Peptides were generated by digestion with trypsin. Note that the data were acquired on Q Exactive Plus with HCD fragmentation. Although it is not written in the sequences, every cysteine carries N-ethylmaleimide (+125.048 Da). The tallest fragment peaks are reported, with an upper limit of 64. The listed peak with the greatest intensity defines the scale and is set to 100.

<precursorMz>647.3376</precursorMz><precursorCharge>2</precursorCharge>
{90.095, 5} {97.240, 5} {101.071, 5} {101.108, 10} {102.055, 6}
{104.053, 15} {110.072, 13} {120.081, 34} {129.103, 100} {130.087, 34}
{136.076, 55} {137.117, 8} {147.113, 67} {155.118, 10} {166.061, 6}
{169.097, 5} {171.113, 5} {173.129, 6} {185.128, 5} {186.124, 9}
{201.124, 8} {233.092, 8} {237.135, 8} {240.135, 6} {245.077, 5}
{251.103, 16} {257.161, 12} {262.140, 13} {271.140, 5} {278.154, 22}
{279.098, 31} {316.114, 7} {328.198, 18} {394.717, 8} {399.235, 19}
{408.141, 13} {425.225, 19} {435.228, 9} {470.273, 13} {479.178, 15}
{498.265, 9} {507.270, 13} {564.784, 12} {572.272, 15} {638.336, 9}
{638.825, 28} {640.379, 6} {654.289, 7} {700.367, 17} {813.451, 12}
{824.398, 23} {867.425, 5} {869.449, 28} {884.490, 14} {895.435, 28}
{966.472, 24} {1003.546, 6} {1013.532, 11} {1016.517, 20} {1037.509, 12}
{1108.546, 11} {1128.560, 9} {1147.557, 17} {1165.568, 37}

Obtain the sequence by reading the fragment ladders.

The 2+ precursor ion, m/z 647.3376, has neutral mass 1292.661 Da.

With water plus a proton (19.018) as the starting point, the y ladder from the C-terminus reads:
y1 147.113: +128.095 = K
y2 278.154: +131.041 = M
y3 425.225: +147.071 = F
y5 654.289: +229.064 = possibly D + N
y7 824.398: +170.109 = possibly A + V, or G + L/I
y8 895.435: +71.037 = A
y9 966.472: +71.037 = A
y10 1037.509: +71.037 = A
y11 1108.546: +71.037 = A
y12 1165.568: +57.022 = G
What is left from the last y ion to MH+: 128.10 = K

The b ladder begins at 1.007 (a proton) and is read from the N-terminus:
b2 186.124: +185.117 = possibly G + K
b3 257.161: +71.037 = A
b4 328.198: +71.037 = A
b5 399.235: +71.037 = A
b6 470.273: +71.038 = A
b8 640.379: +170.106 = possibly A + V, or G + L/I
b10 869.449: +229.070 = possibly D + N
b11 1016.517: +147.068 = F
b12 1147.557: +131.040 = M
What remains between the final b ion and the whole peptide (MH+, less water)? 128.10 = K

These steps get as far as KGAAAA{170.106}{229.070}FMK, leaving the gaps open.

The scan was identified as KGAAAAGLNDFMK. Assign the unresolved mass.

170.106 = GL (calculated 170.106)
229.070 = ND (calculated 229.070)
Its calculated mass is 1292.655 Da, and the precursor gives 1292.661.

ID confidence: 99%
What each peak is: 147.11 -> y1, 278.15 -> y2, 425.23 -> y3, 654.29 -> y5, 824.40 -> y7, 895.44 -> y8, 966.47 -> y9, 1037.51 -> y10, 1108.55 -> y11, 1165.57 -> y12, 186.12 -> b2, 257.16 -> b3, 328.20 -> b4, 399.24 -> b5, 470.27 -> b6, 640.38 -> b8, 869.45 -> b10, 435.23 -> b10(2+), 1016.52 -> b11, 1147.56 -> b12, 129.10 -> y1-H2O, 130.09 -> y1-NH3, 169.10 -> b2-NH3, 240.14 -> b3-NH3, 101.11 -> a1, 638.34 -> p-H2O(2+), 638.83 -> p-NH3(2+), 171.11 -> int(GL), 271.14 -> int(GAAA), 104.05 -> imm. M, 120.08 -> imm. F